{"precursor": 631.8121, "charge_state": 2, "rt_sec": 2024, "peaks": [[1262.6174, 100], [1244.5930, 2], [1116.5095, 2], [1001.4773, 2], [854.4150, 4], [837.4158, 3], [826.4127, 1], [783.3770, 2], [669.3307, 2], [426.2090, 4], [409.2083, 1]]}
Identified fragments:
y3	409.21
y8	837.42
b4	426.21
b7	669.33
b8	783.38
b9	854.42
b10	1001.48
b11	1116.51
a9	826.41
precursor	1262.62
Peptide candidates:
1. RGPN(+0.98)GSVNAFDK (high, 98%)
Modified residues: deamidation on N4
Calculated monoisotopic mass: 1261.6051 Da
Share of listed intensity explained: 98%
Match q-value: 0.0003
Order taken from the database: R1-N4, G5-V7

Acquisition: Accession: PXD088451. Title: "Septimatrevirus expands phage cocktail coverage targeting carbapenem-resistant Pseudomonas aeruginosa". The peptides result from digestion with trypsin. Measurements were performed with timsTOF HT as the instrument.